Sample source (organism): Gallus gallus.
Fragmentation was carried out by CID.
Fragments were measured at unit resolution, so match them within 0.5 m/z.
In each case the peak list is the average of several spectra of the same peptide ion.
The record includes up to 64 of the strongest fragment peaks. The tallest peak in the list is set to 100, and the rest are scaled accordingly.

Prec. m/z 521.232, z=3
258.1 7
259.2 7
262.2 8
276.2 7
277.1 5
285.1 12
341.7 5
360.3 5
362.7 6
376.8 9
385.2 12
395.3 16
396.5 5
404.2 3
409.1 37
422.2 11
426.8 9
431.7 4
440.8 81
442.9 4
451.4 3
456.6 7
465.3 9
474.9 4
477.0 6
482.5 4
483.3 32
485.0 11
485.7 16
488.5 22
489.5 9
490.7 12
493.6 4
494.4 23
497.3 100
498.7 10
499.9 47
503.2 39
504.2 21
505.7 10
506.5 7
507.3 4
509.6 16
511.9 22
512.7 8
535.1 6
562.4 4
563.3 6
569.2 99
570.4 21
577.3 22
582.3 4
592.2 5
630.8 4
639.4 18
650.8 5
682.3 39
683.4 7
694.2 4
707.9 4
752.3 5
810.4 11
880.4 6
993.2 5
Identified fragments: y2 = 262.2, b2 = 285.1, y5^2 = 341.7, b6^2 = 376.8, b9^3 = 385.2, b3-18 = 404.2, y3 = 409.1, b3 = 422.2, y10^3 = 426.8, b7^2 = 440.8, y7^2 = 485.7, b8^2 = 497.3, y8-17^2 or y8-18^2 = 505.7, y4 = 569.2, b9^2 = 577.3, b5 = 592.2, y10^2 = 639.4, b10^2 = 650.8, y5 = 682.3, y5 isotope = 683.4, b11^2 = 694.2, y11^2 = 707.9, b6 = 752.3, y6 = 810.4, b7 = 880.4
Best match: M(ox)HHIGC(cam)QLC(cam)FSR, secure
Modifications: oxidation on M1, carbamidomethylation on C6 and carbamidomethylation on C9
Monoisotopic mass: 1560.6748 Da
Share of listed intensity explained: 55%
Cleavages seen: 10 of 11
Source protein: Vitellogenin-2 (VTG2, P02845)
Order not shown by the fragments: I4-G5